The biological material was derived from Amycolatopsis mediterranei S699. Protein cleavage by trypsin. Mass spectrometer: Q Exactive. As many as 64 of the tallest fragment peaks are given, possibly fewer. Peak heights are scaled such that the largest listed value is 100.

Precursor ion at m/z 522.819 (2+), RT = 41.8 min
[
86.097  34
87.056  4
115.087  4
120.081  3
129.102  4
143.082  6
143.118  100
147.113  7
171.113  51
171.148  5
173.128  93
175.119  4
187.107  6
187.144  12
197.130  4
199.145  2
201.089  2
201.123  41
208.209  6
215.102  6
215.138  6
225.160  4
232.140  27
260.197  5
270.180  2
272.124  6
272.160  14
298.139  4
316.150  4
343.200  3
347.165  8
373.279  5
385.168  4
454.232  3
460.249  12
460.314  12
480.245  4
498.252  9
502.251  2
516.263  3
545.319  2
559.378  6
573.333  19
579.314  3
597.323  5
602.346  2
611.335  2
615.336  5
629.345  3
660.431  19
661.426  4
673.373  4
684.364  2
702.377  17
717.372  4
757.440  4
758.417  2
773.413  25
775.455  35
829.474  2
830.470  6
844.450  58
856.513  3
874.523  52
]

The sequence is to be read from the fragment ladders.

Precursor m/z 522.819, charge 2+, neutral mass 1043.623 Da.

The y series is read from the C-terminus and starts from water plus a proton (19.018):
y1 147.113: +128.095 = K
y2 260.197: +113.084 = L/I
y3 373.279: +113.082 = L/I
y4 460.314: +87.035 = S
y5 559.378: +99.064 = V
y6 660.431: +101.053 = T
y7 775.455: +115.024 = D
y8 874.523: +99.068 = V
How far from the last y ion to MH+? 170.11 = tentatively A + V, or G + L/I, order unknown

From the N-terminus, the b series, with one proton (1.007) as its origin:
b2 171.113: +170.106 = tentatively A + V, or G + L/I, order unknown
b3 270.180: +99.067 = V

These steps get as far as <170.106>VDTVSLLK, leaving the gaps open. Read L as L or I.

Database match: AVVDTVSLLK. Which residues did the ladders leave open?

The gap of 170.106 is AV, calculated 170.106.
Its calculated mass is 1043.623 Da, and the precursor gives 1043.623.

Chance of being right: 99%
Marked peaks: a2 = 143.118, y8 = 874.523, b2 = 171.113, y7 = 775.455, immonium L/I = 86.097, y6 = 660.431, y4 = 460.314, y1 = 147.113, y5 = 559.378, internal VS = 187.107, internal VD = 215.102, internal VV-28 = 171.148, y3 = 373.279, y2 = 260.197, y1-18 = 129.102, internal VDT-18 = 298.139, y7-18 = 757.440, internal VDT = 316.150, y8-18 = 856.513, y7-17 = 758.417, internal VV = 199.145, b3 = 270.180
Apparently also in the isolation window: SIAAELIDGR (2+, m/z 522.79): y1 = 175.119, b2 = 201.123, y2 = 232.140, b3 = 272.160, y3 = 347.165, y4 = 460.249, y5 = 573.333, y6 = 702.377, y7 = 773.413, y8 = 844.450